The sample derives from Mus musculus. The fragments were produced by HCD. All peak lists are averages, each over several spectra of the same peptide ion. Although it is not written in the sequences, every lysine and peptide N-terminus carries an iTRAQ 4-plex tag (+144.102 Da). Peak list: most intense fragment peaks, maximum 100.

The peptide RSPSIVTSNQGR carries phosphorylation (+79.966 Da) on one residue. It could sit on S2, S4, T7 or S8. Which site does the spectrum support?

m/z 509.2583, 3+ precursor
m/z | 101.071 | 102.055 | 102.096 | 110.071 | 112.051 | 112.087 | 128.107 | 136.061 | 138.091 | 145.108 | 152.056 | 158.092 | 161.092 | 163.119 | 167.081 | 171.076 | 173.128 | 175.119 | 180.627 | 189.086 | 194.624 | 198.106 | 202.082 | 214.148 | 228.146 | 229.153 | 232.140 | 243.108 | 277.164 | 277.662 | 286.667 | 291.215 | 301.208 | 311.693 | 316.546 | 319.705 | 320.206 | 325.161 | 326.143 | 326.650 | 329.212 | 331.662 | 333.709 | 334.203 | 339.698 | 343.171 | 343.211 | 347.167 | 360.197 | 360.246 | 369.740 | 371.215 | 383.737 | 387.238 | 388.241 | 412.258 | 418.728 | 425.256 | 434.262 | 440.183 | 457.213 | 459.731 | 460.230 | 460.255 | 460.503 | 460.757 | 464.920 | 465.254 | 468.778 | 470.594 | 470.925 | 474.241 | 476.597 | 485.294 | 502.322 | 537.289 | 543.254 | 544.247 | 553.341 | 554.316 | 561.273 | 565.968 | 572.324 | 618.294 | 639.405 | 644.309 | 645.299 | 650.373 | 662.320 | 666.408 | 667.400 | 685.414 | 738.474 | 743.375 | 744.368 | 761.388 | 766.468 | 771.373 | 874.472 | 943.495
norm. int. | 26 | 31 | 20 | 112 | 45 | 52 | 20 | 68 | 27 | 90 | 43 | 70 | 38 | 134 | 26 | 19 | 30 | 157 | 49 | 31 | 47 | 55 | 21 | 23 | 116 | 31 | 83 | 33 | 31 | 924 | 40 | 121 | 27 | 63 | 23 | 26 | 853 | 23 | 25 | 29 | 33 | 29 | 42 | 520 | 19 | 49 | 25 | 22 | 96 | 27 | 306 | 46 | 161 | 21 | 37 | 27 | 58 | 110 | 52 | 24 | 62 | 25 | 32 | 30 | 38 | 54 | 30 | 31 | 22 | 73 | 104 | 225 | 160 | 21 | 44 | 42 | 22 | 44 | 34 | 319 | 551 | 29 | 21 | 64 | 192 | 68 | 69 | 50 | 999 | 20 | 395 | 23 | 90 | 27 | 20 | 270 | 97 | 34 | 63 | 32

It is S4, and not S2, that fits b2^2+ at 194.624, b2 at 388.241 and b3 at 485.294. Take y6 at 662.320, y7 at 761.388 and y8 at 874.472: this evidence fits S4 and not T7. Agreement with y6 at 662.320, y7 at 761.388 and y8 at 874.472 is found for S4 but not for S8. The residue carrying it is S4: RSPS[Phospho]IVTSNQGR.

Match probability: 99%
Identified fragments:
m/z 662.320: y6
m/z 277.662: b4-H3PO4^2+
m/z 561.273: y5
m/z 334.203: b5-H3PO4^2+
m/z 667.400: b5-H3PO4
m/z 554.316: b4-H3PO4
m/z 761.388: y7
m/z 474.241: y4
m/z 383.737: b6-H3PO4^2+
m/z 476.597: parent-H3PO4^3+
m/z 175.119: y1
m/z 766.468: b6-H3PO4
m/z 360.197: y3
m/z 145.108: intact tag
m/z 232.140: y2
m/z 158.092: y1-NH3
m/z 645.299: y6-NH3
m/z 644.309: y6-H2O
m/z 874.472: y8
m/z 457.213: y4-NH3
m/z 112.087: Imm-R-NH3
m/z 434.262: b7-H3PO4^2+
m/z 343.171: y3-NH3
m/z 194.624: b2^2+
m/z 371.215: b2-NH3
m/z 544.247: y5-NH3
m/z 161.092: internal TS-CO
m/z 388.241: b2
m/z 243.108: internal NQ
m/z 943.495: y9-H3PO4
m/z 189.086: internal TS
m/z 326.650: b4^2+
m/z 331.662: y6^2+
m/z 301.208: b1
m/z 360.246: a2
m/z 743.375: y7-H2O
m/z 101.071: Imm-Q
m/z 485.294: b3
m/z 202.082: internal SN
m/z 744.368: y7-NH3
m/z 171.076: internal TS-H2O